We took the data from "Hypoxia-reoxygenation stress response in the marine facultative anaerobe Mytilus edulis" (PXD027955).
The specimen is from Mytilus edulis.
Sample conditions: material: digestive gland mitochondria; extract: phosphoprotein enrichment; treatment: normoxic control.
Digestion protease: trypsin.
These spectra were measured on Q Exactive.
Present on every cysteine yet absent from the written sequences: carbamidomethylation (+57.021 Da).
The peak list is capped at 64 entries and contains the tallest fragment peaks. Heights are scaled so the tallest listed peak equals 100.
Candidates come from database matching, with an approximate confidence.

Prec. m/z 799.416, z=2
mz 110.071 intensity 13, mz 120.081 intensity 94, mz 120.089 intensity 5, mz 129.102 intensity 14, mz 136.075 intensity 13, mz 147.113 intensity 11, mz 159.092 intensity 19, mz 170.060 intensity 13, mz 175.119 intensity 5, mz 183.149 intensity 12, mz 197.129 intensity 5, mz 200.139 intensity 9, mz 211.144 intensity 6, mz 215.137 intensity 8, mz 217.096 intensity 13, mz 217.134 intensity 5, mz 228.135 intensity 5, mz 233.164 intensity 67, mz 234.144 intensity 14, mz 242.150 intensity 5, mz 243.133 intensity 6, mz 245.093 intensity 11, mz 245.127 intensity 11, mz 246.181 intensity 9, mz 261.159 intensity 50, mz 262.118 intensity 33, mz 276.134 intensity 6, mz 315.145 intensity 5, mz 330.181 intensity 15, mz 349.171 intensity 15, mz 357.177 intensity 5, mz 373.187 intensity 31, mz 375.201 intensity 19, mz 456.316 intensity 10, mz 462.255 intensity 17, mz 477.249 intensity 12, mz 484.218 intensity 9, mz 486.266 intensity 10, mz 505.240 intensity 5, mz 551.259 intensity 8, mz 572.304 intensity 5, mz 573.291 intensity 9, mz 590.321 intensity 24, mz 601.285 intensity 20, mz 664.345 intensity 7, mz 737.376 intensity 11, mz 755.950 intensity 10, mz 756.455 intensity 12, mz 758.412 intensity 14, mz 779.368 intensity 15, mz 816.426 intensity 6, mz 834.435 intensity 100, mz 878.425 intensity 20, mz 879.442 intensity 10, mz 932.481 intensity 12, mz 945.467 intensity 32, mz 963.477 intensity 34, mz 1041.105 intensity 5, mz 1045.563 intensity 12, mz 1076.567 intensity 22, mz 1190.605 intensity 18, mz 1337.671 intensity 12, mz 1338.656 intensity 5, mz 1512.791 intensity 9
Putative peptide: FLFNIEPFQLDSK (confident, 99%)
Elemental formula: C77H112N16O21; Monoisotopic mass: 1596.8188 Da; Explained intensity: 66%; Protein's organism: Mytilus edulis; Residues the ladder does not order: F1-L2, F8-Q9
Interpreted peaks:
mz 110.071 intensity 13 [?], mz 120.081 intensity 94 [immonium F], mz 120.089 intensity 5 [?], mz 129.102 intensity 14 [y1-H2O], mz 136.075 intensity 13 [?], mz 147.113 intensity 11 [y1], mz 159.092 intensity 19 [?], mz 170.060 intensity 13 [?], mz 175.119 intensity 5 [?], mz 183.149 intensity 12 [?], mz 197.129 intensity 5 [?], mz 200.139 intensity 9 [internal NI-CO], mz 211.144 intensity 6 [?], mz 215.137 intensity 8 [internal IE-CO], mz 217.096 intensity 13 [?], mz 217.134 intensity 5 [internal PF-CO], mz 228.135 intensity 5 [internal NI], mz 233.164 intensity 67 [a2], mz 234.144 intensity 14 [y2], mz 242.150 intensity 5 [internal QL], mz 243.133 intensity 6 [internal IE], mz 245.093 intensity 11 [?], mz 245.127 intensity 11 [internal PF], mz 246.181 intensity 9 [?], mz 261.159 intensity 50 [b2], mz 262.118 intensity 33 [internal FN], mz 276.134 intensity 6 [internal FQ], mz 315.145 intensity 5 [?], mz 330.181 intensity 15 [?], mz 349.171 intensity 15 [y3], mz 357.177 intensity 5 [internal NIE], mz 373.187 intensity 31 [internal PFQ], mz 375.201 intensity 19 [internal LFN], mz 456.316 intensity 10 [?], mz 462.255 intensity 17 [y4], mz 477.249 intensity 12 [?], mz 484.218 intensity 9 [?], mz 486.266 intensity 10 [internal PFQL], mz 505.240 intensity 5 [b4-NH3], mz 551.259 intensity 8 [?], mz 572.304 intensity 5 [y5-H2O], mz 573.291 intensity 9 [y5-NH3], mz 590.321 intensity 24 [?], mz 601.285 intensity 20 [?], mz 664.345 intensity 7 [?], mz 737.376 intensity 11 [y6], mz 755.950 intensity 10 [?], mz 756.455 intensity 12 [?], mz 758.412 intensity 14 [?], mz 779.368 intensity 15 [?], mz 816.426 intensity 6 [y7-H2O], mz 834.435 intensity 100 [y7], mz 878.425 intensity 20 [?], mz 879.442 intensity 10 [?], mz 932.481 intensity 12 [?], mz 945.467 intensity 32 [y8-H2O], mz 963.477 intensity 34 [y8], mz 1041.105 intensity 5 [?], mz 1045.563 intensity 12 [?], mz 1076.567 intensity 22 [y9], mz 1190.605 intensity 18 [y10], mz 1337.671 intensity 12 [y11], mz 1338.656 intensity 5 [?], mz 1512.791 intensity 9 [?]